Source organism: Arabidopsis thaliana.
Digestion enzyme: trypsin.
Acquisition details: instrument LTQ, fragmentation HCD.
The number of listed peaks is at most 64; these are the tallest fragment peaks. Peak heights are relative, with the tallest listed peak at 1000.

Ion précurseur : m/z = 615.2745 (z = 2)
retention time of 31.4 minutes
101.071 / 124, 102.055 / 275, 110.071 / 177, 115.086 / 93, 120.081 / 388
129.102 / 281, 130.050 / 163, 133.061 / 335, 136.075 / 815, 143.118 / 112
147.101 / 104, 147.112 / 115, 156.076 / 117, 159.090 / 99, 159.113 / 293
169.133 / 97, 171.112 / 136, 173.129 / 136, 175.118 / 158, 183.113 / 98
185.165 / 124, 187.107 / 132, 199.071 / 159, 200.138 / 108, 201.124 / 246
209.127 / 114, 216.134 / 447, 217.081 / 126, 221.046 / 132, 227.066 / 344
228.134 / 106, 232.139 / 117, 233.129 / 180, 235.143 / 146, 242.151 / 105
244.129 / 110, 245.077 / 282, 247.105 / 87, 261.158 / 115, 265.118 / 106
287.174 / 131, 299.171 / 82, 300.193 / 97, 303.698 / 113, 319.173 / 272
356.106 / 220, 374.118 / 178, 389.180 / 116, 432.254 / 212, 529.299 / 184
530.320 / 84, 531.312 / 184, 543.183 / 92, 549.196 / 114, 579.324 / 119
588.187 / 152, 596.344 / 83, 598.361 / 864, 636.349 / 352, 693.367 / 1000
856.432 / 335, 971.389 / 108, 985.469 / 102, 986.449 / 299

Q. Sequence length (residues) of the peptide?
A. Residue count: 11.

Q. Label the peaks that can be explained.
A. [(175.118, "y1"), (232.139, "y2"), (319.173, "y3"), (432.254, "y4"), (579.324, "y5"), (636.349, "y6"), (693.367, "y7"), (856.432, "y8"), (985.469, "y9"), (245.077, "b2"), (374.118, "b3"), (227.066, "b2-H2O"), (356.106, "b3-H2O"), (102.055, "a1"), (217.081, "a2"), (173.129, "int LS-CO"), (183.113, "int LS-H2O"), (201.124, "int LS"), (261.158, "int FL"), (120.081, "F immonium"), (136.075, "Y immonium")]

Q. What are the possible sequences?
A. EDEYGGFLSGR (very high, 99%)

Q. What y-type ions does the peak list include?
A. y1, y2, y3, y4, y5, y6, y7, y8 and y9.

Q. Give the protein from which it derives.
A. Beta-D-glucopyranosyl abscisate beta-glucosidase (BGLU18, Q9SE50), residues 169 to 179; number of other genes with the same peptide: 2.

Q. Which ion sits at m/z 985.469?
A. m/z 985.469 is labelled y9, which refers to the last 9 residues (EYGGFLSGR), charge 1+.

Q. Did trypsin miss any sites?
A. No missed sites.